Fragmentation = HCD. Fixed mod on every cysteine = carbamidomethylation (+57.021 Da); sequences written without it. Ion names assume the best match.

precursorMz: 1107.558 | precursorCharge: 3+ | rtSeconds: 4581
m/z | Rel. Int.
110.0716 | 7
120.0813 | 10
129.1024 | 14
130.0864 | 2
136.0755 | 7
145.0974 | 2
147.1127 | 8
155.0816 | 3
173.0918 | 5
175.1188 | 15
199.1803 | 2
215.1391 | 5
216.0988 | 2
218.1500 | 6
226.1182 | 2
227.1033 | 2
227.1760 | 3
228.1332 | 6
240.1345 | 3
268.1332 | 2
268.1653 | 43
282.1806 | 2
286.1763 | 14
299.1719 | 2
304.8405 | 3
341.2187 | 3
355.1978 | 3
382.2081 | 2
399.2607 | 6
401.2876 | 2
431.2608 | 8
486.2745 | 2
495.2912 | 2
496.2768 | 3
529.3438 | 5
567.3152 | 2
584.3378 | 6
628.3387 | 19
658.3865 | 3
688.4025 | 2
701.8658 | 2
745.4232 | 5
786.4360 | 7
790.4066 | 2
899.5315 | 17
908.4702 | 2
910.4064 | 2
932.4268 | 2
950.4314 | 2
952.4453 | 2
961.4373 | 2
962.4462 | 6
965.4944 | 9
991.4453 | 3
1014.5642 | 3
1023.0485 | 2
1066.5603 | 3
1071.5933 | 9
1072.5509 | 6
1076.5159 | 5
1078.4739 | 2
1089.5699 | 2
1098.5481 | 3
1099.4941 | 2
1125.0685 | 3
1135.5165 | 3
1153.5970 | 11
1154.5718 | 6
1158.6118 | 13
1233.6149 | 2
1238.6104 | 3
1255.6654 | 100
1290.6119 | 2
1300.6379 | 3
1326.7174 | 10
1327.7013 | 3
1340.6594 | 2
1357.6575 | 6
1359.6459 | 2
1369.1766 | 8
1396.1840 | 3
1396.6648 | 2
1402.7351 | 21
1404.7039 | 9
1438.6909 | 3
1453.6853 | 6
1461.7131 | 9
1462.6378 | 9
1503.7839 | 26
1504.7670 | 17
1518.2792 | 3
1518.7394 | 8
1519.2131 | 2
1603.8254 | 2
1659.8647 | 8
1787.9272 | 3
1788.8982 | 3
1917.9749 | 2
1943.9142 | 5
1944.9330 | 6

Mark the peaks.
120.0813 → immonium F
145.0974 → a2
155.0816 → b2-H2O
173.0918 → b2
175.1188 → y1
199.1803 → int. IL-CO
215.1391 → int. TI
216.0988 → int. TN
227.1760 → int. IL
228.1332 → int. LN
268.1653 → b3-H2O
286.1763 → b3
299.1719 → int. LNA
341.2187 → int. ILN
399.2607 → b4
401.2876 → y3
495.2912 → b5-H2O
496.2768 → b5-NH3
529.3438 → y4
567.3152 → b6-NH3
584.3378 → b6
628.3387 → y11^2+
658.3865 → y5
701.8658 → y12^2+
786.4360 → y6
899.5315 → y7
1014.5642 → y8
1023.0485 → y18^2+
1071.5933 → y9
1125.0685 → y20^2+
1158.6118 → y10
1255.6654 → y11
1340.6594 → y24^2+
1369.1766 → y25^2+
1396.1840 → y26-NH3^2+
1396.6648 → b27^2+
1402.7351 → y12
1404.7039 → b14
1461.7131 → y27^2+
1503.7839 → y13
1518.2792 → y28^2+
1659.8647 → y15
1787.9272 → y16

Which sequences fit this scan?
ATILNAGTNTDGFKEQGVTFPSGDIQEQLIR [probable]